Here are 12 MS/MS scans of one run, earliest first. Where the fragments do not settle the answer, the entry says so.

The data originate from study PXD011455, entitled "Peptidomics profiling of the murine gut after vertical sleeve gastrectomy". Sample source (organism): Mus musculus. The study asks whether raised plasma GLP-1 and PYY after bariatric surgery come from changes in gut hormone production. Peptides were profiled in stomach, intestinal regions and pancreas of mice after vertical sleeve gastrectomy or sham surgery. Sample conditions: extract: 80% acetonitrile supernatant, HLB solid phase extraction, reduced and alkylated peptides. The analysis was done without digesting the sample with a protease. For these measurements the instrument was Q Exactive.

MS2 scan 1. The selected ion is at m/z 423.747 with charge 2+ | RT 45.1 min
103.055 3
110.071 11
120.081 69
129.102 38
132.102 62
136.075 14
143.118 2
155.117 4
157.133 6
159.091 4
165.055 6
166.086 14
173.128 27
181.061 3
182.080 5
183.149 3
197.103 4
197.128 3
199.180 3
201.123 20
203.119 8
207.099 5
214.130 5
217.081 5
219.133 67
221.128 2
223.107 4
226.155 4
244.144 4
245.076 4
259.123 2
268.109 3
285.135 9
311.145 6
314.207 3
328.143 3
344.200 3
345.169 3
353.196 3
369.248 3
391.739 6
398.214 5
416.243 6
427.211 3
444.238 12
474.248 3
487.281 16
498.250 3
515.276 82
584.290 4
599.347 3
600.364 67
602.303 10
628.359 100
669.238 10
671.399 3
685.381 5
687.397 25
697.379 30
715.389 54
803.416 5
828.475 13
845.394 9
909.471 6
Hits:
- GRMVALSL, strong, 95%
Ions assigned: y1 at 132.102, b2-NH3 at 197.103, y2-H2O at 201.123, b2 at 214.130, y2 at 219.133, y3-H2O at 314.207, b3-NH3 at 328.143, b3 at 345.169, a4 at 416.243, b4-NH3 at 427.211, b4 at 444.238, a5 at 487.281, b5-NH3 at 498.250, b5 at 515.276, a6 at 600.364, b6 at 628.359, a7 at 687.397, b7-H2O at 697.379, b7 at 715.389

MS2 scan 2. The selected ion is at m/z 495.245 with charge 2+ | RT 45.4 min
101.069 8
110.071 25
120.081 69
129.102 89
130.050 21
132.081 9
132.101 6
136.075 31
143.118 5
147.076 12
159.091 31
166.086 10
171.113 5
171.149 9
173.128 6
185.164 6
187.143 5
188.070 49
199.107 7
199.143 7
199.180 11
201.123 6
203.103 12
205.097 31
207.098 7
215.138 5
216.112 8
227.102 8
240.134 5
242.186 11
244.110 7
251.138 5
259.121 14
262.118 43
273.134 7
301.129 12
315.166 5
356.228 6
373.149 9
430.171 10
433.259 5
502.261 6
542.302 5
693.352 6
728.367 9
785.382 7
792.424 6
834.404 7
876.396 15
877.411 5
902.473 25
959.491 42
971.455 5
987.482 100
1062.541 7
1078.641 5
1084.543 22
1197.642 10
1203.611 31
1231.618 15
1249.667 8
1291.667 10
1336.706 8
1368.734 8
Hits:
- LKNWGEGW, strong, 95%
Ions assigned: imm(W) at 159.091, y1 at 205.097, b2 at 242.186, y2 at 262.118, b3 at 356.228, y3-H2O at 373.149, y4-H2O at 430.171, b4 at 542.302, b6 at 728.367, b7 at 785.382, y7 at 876.396

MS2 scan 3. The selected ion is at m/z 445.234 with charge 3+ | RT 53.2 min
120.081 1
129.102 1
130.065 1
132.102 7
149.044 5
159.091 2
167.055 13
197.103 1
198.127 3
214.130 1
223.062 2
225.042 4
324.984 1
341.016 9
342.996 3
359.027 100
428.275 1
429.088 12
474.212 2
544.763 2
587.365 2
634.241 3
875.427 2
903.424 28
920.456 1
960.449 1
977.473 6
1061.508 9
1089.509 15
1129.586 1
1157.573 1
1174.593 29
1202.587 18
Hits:
- GRMEC(cam)IRWLL, very strong, 98%
Ions assigned: y1 at 132.102, imm(W) at 159.091, b2-NH3 at 197.103, b2 at 214.130, b4 at 474.212, y4 at 587.365, b5 at 634.241, a7 at 875.427, b7 at 903.424, a8 at 1061.508, b8 at 1089.509, a9 at 1174.593, b9 at 1202.587

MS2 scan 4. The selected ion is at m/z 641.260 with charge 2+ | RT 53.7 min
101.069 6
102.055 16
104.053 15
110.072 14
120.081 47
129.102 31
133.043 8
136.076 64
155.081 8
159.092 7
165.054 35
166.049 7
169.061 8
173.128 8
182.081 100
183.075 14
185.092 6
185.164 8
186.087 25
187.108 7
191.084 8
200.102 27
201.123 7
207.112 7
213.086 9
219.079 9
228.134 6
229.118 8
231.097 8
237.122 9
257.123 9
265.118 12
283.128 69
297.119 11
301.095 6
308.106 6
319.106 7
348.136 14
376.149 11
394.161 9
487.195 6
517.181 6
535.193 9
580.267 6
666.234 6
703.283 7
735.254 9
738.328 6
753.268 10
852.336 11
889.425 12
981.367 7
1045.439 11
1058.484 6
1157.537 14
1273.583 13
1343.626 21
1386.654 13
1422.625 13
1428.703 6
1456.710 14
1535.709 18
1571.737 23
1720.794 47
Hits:
- MSFC(cam)GTSVETY, strong, 90%
Ions assigned: imm(E) at 102.055, imm(M) at 104.053, imm(F) at 120.081, imm(C(cam)) at 133.043, imm(Y) at 136.076, y1 at 182.081, internal SV at 187.108, a2 at 191.084, internal VE-CO at 201.123, internal ET-H2O at 213.086, b2 at 219.079, internal VE at 229.118, internal ET at 231.097, y2-H2O at 265.118, y2 at 283.128, internal C(cam)GT-H2O at 301.095, internal FC(cam) at 308.106, internal C(cam)GT at 319.106, b3-H2O at 348.136, y3-H2O at 394.161, y5-H2O at 580.267, b6-H2O at 666.234, y7-H2O at 738.328, b7-H2O at 753.268, b8-H2O at 852.336, b9-H2O at 981.367, y9-H2O at 1045.439

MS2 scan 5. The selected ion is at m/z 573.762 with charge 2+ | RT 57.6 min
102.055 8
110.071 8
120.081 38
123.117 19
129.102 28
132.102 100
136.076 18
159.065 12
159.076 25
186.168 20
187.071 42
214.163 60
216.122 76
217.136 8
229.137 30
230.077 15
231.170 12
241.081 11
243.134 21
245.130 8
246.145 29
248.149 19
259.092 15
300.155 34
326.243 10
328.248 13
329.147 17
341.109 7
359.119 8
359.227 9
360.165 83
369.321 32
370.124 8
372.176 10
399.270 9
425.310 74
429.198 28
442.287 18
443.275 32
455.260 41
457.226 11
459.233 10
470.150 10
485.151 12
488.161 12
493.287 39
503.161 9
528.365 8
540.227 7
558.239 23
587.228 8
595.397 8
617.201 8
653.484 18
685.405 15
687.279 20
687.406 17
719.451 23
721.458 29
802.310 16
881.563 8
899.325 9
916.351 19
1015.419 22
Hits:
- DALEEEDNVL, very strong, 99%
Ions assigned: imm(E) at 102.055, y1 at 132.102, a2 at 159.076, b2 at 187.071, y2 at 231.170, b3 at 300.155, internal DNV at 329.147, internal EDN-H2O at 341.109, internal EDN at 359.119, internal LEE at 372.176, b4 at 429.198, internal EEDN at 488.161, internal EEED at 503.161, b5-H2O at 540.227, b5 at 558.239, b6 at 687.279, b7 at 802.310, b8-NH3 at 899.325, b8 at 916.351, b9 at 1015.419

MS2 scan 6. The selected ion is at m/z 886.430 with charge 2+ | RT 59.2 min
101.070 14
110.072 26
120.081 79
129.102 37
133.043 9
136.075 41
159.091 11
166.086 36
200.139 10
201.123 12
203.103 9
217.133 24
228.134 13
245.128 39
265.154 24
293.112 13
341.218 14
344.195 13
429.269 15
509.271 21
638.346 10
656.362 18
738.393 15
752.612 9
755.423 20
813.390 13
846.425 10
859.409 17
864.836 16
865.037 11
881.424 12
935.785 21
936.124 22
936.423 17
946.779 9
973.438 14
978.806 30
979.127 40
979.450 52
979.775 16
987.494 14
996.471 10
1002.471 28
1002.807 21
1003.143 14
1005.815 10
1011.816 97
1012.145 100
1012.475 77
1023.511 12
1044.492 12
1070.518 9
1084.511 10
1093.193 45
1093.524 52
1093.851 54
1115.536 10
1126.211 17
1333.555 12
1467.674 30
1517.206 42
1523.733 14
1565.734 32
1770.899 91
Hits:
- KANQEMYAIGFC(cam)NII, weak, 45%
Ions assigned: imm(Q) at 101.070, imm(F) at 120.081, imm(C(cam)) at 133.043, imm(Y) at 136.075, b2 at 200.139, y3-H2O at 341.218, b8 at 936.423, y9 at 1070.518

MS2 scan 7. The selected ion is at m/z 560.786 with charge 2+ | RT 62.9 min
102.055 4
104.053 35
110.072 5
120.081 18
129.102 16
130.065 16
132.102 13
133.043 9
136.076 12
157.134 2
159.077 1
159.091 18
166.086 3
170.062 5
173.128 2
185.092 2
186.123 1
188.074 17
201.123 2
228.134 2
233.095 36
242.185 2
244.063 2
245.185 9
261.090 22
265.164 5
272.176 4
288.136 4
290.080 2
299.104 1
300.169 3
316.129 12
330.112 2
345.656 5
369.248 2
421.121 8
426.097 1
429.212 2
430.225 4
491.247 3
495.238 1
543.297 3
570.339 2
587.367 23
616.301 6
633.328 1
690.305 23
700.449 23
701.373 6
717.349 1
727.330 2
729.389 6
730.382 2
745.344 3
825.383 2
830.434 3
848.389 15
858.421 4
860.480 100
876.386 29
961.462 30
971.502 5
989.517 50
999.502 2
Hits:
- MEC(cam)IRWLL, strong, 95%
Ions assigned: imm(E) at 102.055, imm(M) at 104.053, y1 at 132.102, imm(C(cam)) at 133.043, imm(W) at 159.091, a2 at 233.095, y2 at 245.185, b2 at 261.090, internal WL-CO at 272.176, internal EC(cam) at 290.080, internal WL at 300.169, b5(2+) at 345.656, b3 at 421.121, internal C(cam)IR at 430.225, b7(2+) at 495.238, y4-NH3 at 570.339, y4 at 587.367, internal C(cam)IRW at 616.301, b5 at 690.305, y5 at 700.449, a6 at 848.389, y6 at 860.480, b6 at 876.386, y7 at 989.517

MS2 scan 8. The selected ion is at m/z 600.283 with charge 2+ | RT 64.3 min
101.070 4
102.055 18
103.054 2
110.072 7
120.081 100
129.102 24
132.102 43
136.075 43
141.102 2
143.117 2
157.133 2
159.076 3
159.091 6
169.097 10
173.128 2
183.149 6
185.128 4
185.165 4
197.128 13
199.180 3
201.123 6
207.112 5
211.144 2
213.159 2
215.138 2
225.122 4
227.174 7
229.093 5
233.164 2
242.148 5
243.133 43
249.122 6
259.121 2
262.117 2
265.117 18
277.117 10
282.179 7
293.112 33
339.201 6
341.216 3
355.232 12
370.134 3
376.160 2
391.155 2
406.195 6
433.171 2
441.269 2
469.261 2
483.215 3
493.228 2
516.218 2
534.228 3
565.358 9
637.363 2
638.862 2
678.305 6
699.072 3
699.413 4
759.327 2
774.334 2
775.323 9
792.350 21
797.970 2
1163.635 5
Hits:
- YELSANNFEL, strong, 90%
Ions assigned: imm(E) at 102.055, imm(F) at 120.081, y1 at 132.102, imm(Y) at 136.075, internal SA at 159.076, internal LS-CO at 173.128, internal LS at 201.123, internal NN at 229.093, y2-H2O at 243.133, internal FE-CO at 249.122, internal NF at 262.117, a2 at 265.117, internal FE at 277.117, b2 at 293.112, internal NNF at 376.160, b3 at 406.195, b4 at 493.228, b6 at 678.305, b7-H2O at 774.334, b7-NH3 at 775.323, b7 at 792.350

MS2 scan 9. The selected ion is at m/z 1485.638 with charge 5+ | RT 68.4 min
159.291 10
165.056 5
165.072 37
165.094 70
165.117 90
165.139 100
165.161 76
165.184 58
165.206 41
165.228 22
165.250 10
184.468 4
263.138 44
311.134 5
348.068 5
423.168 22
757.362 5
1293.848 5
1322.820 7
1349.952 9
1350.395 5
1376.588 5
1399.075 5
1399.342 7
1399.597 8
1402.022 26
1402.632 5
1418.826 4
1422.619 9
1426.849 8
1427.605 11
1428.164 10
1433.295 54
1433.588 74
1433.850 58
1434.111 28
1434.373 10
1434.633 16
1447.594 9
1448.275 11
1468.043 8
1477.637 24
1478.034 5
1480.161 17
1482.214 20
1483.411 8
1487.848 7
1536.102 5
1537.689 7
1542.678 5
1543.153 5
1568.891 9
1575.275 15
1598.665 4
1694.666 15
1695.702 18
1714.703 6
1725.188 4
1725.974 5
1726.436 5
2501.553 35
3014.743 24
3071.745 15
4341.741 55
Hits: unidentified

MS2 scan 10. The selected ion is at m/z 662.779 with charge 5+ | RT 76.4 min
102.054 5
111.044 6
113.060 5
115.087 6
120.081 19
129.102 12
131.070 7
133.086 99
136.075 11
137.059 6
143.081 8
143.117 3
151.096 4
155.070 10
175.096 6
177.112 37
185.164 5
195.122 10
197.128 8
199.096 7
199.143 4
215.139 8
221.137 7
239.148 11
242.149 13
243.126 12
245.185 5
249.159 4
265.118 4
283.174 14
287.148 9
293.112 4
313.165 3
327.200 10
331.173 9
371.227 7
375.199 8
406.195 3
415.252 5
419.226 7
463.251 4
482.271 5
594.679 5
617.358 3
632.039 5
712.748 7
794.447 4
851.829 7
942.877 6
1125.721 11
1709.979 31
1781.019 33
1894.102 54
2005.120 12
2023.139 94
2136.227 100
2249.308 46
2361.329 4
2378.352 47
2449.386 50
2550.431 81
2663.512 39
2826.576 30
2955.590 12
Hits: none found

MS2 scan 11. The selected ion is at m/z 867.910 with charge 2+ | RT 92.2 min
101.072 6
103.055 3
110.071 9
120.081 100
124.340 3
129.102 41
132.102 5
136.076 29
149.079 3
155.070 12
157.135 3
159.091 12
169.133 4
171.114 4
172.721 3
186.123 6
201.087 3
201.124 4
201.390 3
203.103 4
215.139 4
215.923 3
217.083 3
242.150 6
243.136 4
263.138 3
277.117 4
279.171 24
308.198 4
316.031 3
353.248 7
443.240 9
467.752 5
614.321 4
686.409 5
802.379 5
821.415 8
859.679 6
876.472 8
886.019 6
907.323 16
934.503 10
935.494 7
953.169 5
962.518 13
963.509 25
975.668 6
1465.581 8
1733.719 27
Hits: unknown

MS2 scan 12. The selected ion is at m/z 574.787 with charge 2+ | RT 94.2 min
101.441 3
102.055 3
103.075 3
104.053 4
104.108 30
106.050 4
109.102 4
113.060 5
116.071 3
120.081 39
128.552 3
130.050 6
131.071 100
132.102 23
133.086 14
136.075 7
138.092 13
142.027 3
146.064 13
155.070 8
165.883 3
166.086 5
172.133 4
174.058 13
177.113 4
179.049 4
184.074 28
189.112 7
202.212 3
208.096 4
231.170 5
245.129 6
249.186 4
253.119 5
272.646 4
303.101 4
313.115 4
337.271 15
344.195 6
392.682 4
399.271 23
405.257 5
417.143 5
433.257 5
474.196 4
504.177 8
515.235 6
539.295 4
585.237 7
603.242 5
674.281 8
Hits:
- (ac)-MENSVAPFVL, very strong, 99%
Ions assigned: imm(E) at 102.055, imm(M) at 104.053, imm(F) at 120.081, y1 at 132.102, a1 at 146.064, b1 at 174.058, y2 at 231.170, b2 at 303.101, internal PFV at 344.195, b3 at 417.143, b4 at 504.177, b5-H2O at 585.237, b5 at 603.242, b6 at 674.281